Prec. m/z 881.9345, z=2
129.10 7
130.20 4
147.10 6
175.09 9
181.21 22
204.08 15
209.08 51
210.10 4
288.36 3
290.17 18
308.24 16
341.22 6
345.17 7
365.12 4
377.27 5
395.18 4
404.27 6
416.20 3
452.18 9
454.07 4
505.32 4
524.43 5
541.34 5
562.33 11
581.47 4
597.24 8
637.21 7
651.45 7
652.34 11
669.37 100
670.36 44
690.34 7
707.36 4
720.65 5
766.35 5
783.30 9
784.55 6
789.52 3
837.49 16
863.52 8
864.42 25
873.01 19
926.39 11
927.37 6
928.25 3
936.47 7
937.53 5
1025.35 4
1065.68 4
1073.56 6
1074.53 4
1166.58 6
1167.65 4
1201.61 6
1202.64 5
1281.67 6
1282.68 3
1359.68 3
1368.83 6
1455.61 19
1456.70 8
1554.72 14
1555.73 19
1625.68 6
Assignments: 129.10 y1-H2O; 147.10 y1; 181.21 a2; 204.08 y2; 209.08 b2; 290.17 b3-H2O; 308.24 b3; 377.27 b4-H2O; 395.18 b4; 404.27 y4; 505.32 y5; 562.33 y6; 597.24 b6; 690.34 y7; 837.49 y8; 873.01 parent-H2O 2+; 926.39 b9; 927.37 b9 isotope; 936.47 y9; 937.53 y9 isotope; 1073.56 b10; 1074.53 b10 isotope; 1166.58 y11; 1167.65 y11 isotope; 1201.61 b11; 1202.64 b11 isotope; 1281.67 y12; 1282.68 y12 isotope; 1359.68 b13; 1455.61 y14; 1456.70 y14 isotope; 1554.72 y15; 1625.68 y16
Best hit: HAVSSDTEVFQGTSLGK
Reliability: very high, 99%
Lower-ranked matches: -
Intensity explained: 49%
Bond coverage: 14 of 16
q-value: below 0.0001
From protein: LOC100037132 protein (ecpas.L, A2RV60)
Order not shown by the fragments: T7-E8, S14-L15

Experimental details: Sampled organism(s): Xenopus laevis. The protease here was trypsin. Measured on Orbitrap Fusion (HCD). Fragment m/z values are accurate only to about 0.5.